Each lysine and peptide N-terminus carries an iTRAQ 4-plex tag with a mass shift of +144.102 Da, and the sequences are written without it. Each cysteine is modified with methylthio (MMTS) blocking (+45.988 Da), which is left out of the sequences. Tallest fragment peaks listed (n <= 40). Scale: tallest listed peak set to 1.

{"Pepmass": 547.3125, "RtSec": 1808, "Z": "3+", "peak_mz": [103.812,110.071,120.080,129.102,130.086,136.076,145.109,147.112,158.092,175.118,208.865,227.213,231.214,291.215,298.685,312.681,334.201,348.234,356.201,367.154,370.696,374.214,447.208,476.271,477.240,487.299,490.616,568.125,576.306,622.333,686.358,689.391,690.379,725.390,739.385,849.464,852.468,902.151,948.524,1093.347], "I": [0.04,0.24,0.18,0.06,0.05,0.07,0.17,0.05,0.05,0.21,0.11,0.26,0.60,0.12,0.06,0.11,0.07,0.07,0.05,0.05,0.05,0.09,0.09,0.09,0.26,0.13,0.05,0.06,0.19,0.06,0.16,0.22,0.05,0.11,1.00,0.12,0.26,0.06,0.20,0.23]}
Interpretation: TQIHDIVLVGGSTR
Estimated probability: 0.99
Runners-up: n/a
Share of listed intensity explained: 50%
Backbone bonds with an ion: 9 of 13
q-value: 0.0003
Peak annotations: 110.071 [imm(H)], 145.109 [cleaved tag], 158.092 [y(1)-NH3], 175.118 [y(1)], 312.681 [b(4) 2+], 356.201 [b(2)-H2O], 374.214 [b(2)], 476.271 [b(7) 2+], 477.240 [y(5)], 487.299 [b(3)], 576.306 [y(6)], 689.391 [y(7)], 739.385 [b(5)], 852.468 [b(6)]

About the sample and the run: Organisms in this study: Triticum aestivum and Triticum turgidum subsp. durum. Sample conditions: material: wholemeal flour (grain); extract: total extractable protein (50% 1-propanol, Tris-HCl, DTT), tryptic peptides; itraq mix: control cultivar (114, 116) and ATI-silenced line (115, 117). The digesting enzyme was trypsin. Source instrument: Q Exactive HF.